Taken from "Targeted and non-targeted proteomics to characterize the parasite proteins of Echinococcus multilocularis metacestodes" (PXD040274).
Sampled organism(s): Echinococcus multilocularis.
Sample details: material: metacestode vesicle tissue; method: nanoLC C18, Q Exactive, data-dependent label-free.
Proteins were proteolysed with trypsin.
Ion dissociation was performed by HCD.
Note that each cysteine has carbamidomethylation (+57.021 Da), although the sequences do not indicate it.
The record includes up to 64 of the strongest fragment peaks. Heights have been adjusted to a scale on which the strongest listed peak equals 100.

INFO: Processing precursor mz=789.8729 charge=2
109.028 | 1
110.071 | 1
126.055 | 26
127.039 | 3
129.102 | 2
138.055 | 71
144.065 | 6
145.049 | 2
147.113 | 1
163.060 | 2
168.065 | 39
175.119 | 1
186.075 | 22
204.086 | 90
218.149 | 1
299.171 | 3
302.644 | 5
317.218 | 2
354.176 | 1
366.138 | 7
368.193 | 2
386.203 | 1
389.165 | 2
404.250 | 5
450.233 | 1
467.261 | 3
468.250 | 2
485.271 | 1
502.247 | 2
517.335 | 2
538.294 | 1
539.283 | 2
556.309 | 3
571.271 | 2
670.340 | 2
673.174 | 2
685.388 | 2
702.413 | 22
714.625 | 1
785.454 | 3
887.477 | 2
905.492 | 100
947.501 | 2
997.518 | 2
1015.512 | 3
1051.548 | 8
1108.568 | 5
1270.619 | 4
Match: AN[+876.3223]ISVAK
Certainty: 90%
Mods: an N-glycan of composition HexNAc2Hex2Fuc1 on N2 | Elemental formula: C64H111N11O34 | Theoretical neutral mass: 1577.7295 Da | Precursor error: +1.1 ppm | Matched intensity: 85% | Precursor neutral mass: 1577.731 Da
Labelled peaks: 905.492 -> Y1, 204.086 -> oxonium HexNAc, 138.055 -> oxonium HexNAc fragment, 168.065 -> oxonium HexNAc-2H2O, 702.413 -> Y0, 186.075 -> oxonium HexNAc-H2O, 1051.548 -> Y1+Fuc, 366.138 -> oxonium HexHexNAc, 144.065 -> oxonium HexNAc fragment, 404.250 -> y4, 1108.568 -> Y2, 1270.619 -> Y3, 299.171 -> b3, 467.261 -> b5-18, 556.309 -> b6, 517.335 -> y5, 317.218 -> y3, 539.283 -> b6-17, 129.102 -> y1-18, 368.193 -> b4-18, 485.271 -> b5, 218.149 -> y2, 386.203 -> b4, 147.113 -> y1, 538.294 -> b6-18